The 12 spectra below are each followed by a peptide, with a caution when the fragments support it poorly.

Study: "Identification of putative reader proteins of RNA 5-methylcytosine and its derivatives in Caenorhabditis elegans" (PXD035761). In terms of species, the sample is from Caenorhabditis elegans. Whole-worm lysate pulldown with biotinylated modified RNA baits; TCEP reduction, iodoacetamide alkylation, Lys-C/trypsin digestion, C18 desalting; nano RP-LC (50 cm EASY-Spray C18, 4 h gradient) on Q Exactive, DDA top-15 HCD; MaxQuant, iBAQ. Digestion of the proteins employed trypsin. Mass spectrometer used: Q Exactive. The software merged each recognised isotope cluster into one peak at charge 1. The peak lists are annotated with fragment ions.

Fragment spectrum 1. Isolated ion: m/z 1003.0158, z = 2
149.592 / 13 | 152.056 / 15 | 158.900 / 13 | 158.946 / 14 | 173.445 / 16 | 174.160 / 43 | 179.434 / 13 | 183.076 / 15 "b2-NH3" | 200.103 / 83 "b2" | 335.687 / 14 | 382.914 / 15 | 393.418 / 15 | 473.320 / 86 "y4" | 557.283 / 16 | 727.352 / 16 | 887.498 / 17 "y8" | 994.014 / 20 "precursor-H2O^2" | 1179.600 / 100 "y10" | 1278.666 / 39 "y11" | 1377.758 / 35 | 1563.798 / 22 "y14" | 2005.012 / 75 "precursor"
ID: AQIEGEVVYEELGN[Deamidated]GRLK
Certainty: very likely
Alternatives: nothing close
PTMs: deamidation on N14 | Chemical formula: C87H141N23O31 | Monoisotopic mass: 2004.0164 Da | Order not fixed by the main ion series: A1-Q2, I3-E4, G5-V7, Y9-E10, E11-N14, G15-K18

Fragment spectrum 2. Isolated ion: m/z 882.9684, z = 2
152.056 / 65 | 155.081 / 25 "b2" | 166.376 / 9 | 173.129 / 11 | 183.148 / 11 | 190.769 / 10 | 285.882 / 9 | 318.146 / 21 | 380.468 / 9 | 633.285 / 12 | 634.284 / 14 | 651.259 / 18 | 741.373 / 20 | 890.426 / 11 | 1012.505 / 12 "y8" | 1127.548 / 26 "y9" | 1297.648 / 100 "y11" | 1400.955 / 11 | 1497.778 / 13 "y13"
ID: GPISIGLN[Deamidated]ANTLQFYR
Certainty: likely
Alternatives: GPISIGLNAN[Deamidated]TLQFYR, long shot; GPISIGLNANTLQ[Deamidated]FYR, long shot
The fragments leave the site open.

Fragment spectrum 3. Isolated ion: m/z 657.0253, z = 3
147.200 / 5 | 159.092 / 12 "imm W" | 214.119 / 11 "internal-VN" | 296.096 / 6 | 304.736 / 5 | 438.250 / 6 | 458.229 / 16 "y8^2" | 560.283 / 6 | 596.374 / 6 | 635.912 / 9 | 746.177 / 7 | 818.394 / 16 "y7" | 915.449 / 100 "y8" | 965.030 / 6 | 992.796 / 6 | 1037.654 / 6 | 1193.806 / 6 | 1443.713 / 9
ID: QLLSWIVNVPSEEQVAR via the M+1 peak
Certainty: toss-up
Alternatives: nothing close

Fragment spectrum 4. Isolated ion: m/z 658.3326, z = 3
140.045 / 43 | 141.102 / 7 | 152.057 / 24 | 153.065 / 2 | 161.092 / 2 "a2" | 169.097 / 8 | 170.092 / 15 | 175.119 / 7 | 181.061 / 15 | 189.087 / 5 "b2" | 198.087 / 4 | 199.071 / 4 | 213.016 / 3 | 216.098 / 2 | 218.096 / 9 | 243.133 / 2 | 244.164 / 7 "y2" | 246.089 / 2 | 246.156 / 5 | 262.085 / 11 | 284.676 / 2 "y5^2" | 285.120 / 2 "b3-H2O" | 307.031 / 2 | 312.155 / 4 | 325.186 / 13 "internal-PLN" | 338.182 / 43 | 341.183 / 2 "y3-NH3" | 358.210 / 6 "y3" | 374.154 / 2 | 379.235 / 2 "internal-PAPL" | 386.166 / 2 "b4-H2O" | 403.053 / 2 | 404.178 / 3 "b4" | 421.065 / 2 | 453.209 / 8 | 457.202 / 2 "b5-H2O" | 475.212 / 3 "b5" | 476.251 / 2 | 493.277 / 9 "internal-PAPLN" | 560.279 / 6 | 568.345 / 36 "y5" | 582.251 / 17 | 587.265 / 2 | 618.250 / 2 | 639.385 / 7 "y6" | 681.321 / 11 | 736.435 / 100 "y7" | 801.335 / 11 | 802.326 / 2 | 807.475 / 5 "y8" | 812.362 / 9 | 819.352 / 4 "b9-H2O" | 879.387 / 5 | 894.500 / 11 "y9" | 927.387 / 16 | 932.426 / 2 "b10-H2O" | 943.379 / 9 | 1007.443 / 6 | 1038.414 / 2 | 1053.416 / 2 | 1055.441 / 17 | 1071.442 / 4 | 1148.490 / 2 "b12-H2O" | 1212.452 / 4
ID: TSNTASSTSLESAPAPLNPK
Certainty: near certain
Alternatives: nothing close
PTMs: none | Chemical formula: C82H137N23O33 | Monoisotopic mass: 1971.9749 Da | Order not fixed by the main ion series: T1-S2, N3-T4, S6-E11, P16-L17, P19-K20

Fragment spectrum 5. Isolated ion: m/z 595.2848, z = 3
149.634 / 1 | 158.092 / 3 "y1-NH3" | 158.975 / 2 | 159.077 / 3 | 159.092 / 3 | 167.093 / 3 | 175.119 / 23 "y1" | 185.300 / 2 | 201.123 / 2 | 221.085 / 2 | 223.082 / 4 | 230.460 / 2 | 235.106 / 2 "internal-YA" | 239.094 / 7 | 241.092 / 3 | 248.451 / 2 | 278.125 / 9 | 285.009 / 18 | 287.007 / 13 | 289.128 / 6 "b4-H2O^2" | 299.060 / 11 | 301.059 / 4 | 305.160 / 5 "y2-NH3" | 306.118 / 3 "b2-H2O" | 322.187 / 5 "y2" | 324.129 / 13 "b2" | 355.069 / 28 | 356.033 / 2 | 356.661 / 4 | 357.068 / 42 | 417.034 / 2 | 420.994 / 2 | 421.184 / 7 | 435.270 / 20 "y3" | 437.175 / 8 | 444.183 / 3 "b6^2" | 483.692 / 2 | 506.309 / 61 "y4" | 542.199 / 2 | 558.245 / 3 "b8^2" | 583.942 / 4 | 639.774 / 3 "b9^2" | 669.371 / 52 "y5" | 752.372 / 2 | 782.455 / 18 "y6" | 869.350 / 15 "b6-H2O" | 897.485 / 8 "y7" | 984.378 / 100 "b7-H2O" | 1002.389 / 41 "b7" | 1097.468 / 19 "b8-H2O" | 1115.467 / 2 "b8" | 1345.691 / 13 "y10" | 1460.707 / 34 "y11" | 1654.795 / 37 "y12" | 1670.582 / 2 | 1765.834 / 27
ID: EH[Carbamidomethyl]DRYEDLYALFR
Certainty: toss-up
Alternatives: [Carbamidomethyl]-EHDRYEDLYALFR, long shot
The fragments leave the site open.

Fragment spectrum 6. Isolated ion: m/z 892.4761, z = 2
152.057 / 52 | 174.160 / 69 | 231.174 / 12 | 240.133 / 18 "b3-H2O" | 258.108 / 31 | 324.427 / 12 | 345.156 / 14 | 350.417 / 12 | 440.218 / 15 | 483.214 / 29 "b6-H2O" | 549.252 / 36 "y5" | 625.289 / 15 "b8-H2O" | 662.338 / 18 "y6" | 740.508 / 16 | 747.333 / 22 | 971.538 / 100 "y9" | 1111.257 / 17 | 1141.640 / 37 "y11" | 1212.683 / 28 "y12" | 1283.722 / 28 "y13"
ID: GTVDGAAAGLPLVLTEN[Deamidated]GK
Certainty: likely
Alternatives: nothing close

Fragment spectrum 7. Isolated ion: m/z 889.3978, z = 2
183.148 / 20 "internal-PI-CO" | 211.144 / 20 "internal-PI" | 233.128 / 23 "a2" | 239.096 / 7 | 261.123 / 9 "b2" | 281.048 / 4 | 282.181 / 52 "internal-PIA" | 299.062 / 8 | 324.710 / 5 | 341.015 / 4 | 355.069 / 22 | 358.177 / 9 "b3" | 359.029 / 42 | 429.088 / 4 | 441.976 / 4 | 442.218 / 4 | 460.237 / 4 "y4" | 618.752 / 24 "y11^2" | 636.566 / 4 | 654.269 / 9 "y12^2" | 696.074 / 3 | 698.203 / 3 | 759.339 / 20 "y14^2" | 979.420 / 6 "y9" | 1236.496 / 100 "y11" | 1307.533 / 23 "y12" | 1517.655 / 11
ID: PYPIAPC[Carbamidomethyl]TSGNC[Carbamidomethyl]PESK
Certainty: very likely
Alternatives: nothing close
PTMs: carbamidomethylation on C7 and carbamidomethylation on C12 | Chemical formula: C75H116N20O26S2 | Monoisotopic mass: 1776.7811 Da | Order not fixed by the main ion series: P1-Y2, P6-C7, T8-C12, P13-K16

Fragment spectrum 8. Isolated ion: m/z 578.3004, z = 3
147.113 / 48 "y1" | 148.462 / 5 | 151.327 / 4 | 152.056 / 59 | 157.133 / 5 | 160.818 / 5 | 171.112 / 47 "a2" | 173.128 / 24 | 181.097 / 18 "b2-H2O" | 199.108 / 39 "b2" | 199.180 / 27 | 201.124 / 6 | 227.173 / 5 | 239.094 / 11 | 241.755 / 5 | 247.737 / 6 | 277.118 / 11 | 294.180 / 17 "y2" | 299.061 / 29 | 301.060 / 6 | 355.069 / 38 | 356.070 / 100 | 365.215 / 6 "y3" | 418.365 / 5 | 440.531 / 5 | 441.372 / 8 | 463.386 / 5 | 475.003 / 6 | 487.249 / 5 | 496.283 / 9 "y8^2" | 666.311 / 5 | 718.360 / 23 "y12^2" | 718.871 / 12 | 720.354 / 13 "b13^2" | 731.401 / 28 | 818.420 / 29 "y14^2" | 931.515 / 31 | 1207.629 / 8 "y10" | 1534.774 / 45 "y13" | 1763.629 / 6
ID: PTVNNTDLDRLEAFK
Certainty: near certain
Alternatives: nothing close
PTMs: none | Chemical formula: C75H121N21O26 | Monoisotopic mass: 1731.8792 Da | Order not fixed by the main ion series: T6-D7, L8-E12

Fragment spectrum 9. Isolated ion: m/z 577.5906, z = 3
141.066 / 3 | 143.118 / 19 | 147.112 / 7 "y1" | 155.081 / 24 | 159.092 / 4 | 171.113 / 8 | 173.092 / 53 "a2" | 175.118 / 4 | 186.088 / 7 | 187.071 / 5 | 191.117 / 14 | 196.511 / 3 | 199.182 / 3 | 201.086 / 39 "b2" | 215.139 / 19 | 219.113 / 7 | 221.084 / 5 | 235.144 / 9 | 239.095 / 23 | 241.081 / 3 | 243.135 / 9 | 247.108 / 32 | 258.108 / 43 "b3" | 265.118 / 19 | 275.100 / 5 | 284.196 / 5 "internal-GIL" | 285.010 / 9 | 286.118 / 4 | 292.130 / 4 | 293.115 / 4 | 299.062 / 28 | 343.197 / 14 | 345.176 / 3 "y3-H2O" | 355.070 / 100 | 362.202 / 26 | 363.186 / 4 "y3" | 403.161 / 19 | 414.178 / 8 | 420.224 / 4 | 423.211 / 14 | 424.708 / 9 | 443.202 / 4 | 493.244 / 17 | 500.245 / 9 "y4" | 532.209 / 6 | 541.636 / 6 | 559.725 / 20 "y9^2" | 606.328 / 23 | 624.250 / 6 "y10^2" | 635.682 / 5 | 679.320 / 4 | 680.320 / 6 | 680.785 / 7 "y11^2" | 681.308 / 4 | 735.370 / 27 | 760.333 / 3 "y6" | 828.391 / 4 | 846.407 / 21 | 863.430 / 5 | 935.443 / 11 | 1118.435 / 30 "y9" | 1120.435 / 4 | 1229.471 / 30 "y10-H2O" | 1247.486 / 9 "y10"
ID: AEGILEN[Deamidated]DQMEHSEK
Certainty: very likely
Alternatives: AEGILENDQ[Deamidated]MEHSEK, long shot
The fragments leave the site open.
PTMs: deamidation on N7 | Chemical formula: C70H111N19O30S | Monoisotopic mass: 1729.7465 Da | Order not fixed by the main ion series: A1-E2, N7-Q9, M10-E11, S13-E14

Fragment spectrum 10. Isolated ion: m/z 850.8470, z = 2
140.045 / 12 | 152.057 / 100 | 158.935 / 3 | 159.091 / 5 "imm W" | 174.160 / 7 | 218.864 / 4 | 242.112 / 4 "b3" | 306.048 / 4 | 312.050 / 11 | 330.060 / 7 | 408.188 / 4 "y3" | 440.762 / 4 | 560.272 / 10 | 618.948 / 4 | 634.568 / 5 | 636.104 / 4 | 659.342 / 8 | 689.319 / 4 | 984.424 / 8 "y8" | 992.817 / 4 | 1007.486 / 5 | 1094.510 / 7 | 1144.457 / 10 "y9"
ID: PGSWEC[Carbamidomethyl]PGC[Carbamidomethyl]YVTC[Carbamidomethyl]K
Certainty: very likely
Alternatives: nothing close
PTMs: carbamidomethylation on C6, carbamidomethylation on C9 and carbamidomethylation on C13 | Chemical formula: C72H105N19O23S3 | Monoisotopic mass: 1699.6793 Da | Order not fixed by the main ion series: P1-S3, W4-E5, P7-V11, T12-K14

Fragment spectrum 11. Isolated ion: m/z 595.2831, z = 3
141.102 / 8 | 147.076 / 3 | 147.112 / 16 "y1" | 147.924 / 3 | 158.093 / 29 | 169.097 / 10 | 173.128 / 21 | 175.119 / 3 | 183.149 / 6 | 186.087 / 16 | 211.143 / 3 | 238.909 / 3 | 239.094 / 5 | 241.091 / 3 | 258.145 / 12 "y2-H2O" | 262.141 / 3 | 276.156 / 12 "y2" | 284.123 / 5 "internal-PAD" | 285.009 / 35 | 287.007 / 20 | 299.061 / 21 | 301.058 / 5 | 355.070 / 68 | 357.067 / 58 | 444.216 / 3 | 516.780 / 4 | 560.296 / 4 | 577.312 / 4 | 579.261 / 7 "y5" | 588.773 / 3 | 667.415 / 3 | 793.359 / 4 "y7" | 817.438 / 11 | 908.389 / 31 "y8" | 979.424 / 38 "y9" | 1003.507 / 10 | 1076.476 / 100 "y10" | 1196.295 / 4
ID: C[Carbamidomethyl]FGTKLPADDVTSDEK via the M+1 peak
Certainty: very likely
Alternatives: nothing close
PTMs: carbamidomethylation on C1 | Chemical formula: C75H119N19O29S | Monoisotopic mass: 1781.8142 Da | Order not fixed by the main ion series: C1-L6, D10-V11, T12-D14

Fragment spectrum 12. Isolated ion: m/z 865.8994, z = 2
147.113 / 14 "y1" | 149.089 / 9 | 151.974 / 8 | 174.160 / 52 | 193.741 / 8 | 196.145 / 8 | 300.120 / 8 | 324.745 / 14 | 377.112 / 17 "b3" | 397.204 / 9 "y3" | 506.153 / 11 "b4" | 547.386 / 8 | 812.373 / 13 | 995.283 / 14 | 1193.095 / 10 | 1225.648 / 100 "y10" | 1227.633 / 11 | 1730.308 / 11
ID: NDM[Oxidation]EPVLENLYSYK
Certainty: likely
Alternatives: nothing close